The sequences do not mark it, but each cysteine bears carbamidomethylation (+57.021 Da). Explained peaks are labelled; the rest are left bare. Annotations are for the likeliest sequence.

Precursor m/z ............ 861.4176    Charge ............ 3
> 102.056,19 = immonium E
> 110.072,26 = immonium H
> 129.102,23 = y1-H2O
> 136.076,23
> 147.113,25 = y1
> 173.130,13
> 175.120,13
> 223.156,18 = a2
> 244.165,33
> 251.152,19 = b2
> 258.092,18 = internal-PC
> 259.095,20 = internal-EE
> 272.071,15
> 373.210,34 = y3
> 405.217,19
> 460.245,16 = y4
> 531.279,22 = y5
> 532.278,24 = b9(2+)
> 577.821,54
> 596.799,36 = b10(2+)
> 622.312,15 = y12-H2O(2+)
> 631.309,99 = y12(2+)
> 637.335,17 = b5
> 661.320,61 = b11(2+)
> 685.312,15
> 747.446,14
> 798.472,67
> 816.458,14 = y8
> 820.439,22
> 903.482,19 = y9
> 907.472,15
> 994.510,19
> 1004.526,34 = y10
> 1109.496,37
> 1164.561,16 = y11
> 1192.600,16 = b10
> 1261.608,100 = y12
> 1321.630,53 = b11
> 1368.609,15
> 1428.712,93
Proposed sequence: HIKEEPLSEEEPCTSTAIASPEK
Estimated confidence: 0.99
Mass error: +3.6 ppm
Share of listed intensity explained: 61%
Cleavages seen: 13 of 22
Protein's organism: Homo sapiens
Stretches of unproven order: H1-I2, K3-E5, P6-E9, T16-I18, P21-E22

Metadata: organism=Homo sapiens. Sample conditions: material: cell line; strain: SKOV3IP1. Proteolysis was carried out with trypsin. Spectra were acquired by HCD fragmentation.